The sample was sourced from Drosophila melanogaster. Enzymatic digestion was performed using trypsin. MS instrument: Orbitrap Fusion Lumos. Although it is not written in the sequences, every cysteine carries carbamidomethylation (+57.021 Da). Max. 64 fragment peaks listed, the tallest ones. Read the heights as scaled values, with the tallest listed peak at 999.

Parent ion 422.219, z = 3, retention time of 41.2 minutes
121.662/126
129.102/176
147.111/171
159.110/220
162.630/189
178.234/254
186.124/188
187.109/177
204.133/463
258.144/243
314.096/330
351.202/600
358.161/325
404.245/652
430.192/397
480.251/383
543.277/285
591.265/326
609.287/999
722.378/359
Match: GKDEILEEFGK (99%)
Modifications: none
Calculated mass: 1263.6347 Da
Bonds covered: 8 of 10
Observed mass: 1263.635 Da
Residues the ladder does not order: G1-K2, D3-E4
Fragment ions: 129.102 = y1-H2O | 147.111 = y1 | 186.124 = b2 | 187.109 = y2-NH3 | 204.133 = y2 | 351.202 = y3 | 358.161 = int DEI | 430.192 = b4 | 480.251 = y4 | 543.277 = b5 | 609.287 = y5 | 722.378 = y6